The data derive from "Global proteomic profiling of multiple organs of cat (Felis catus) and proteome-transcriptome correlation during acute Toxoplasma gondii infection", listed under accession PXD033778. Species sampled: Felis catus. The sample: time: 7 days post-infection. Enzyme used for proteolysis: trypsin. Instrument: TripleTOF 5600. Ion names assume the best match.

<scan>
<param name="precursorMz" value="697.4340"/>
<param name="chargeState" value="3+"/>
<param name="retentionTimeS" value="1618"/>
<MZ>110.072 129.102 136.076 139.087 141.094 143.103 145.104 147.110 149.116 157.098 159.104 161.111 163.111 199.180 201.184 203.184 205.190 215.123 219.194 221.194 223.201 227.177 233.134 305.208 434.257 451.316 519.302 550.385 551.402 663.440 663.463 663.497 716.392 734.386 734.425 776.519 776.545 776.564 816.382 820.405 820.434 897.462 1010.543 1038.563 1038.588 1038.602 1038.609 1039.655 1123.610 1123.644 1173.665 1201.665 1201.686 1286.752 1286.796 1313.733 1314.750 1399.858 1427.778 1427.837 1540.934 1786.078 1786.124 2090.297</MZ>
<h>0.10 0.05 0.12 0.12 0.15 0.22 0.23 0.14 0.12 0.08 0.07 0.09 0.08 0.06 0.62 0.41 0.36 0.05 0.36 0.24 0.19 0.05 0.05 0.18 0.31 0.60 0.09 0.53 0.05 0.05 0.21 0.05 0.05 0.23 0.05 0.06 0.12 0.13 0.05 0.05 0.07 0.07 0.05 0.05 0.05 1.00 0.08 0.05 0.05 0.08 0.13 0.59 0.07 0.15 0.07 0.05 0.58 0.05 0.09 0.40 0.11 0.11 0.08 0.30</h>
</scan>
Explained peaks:
- Imm-Y, 136.076
- int. IL-CO, 199.180
- int. IL, 227.177
- b1+, 434.257
- y1+, 451.316
- y2+, 550.385
- y3+, 663.463
- y4+, 776.564
- b4+, 1038.602
- a5+, 1173.665
- b5+, 1201.665
- a6+, 1286.752
- b6+, 1314.750
- b7+, 1427.837
- b8+, 1540.934
- p+, 2090.297
Call: [iTRAQ8plex]-EK[iTRAQ8plex]GDYILIVK[iTRAQ8plex]
Est. probability: 0.99
Mods: an iTRAQ 8-plex tag on the N-terminus, an iTRAQ 8-plex tag on K2 and an iTRAQ 8-plex tag on K10
Precursor error: -5.4 ppm
Share of listed intensity explained: 47%
Bonds covered: 7 of 9
Protein: Calponin-homology (CH) domain-containing protein (FLNC, A0ABI7X0H7)
Protein positions: 2716-2725
Residues whose order the peaks leave open: K2-D4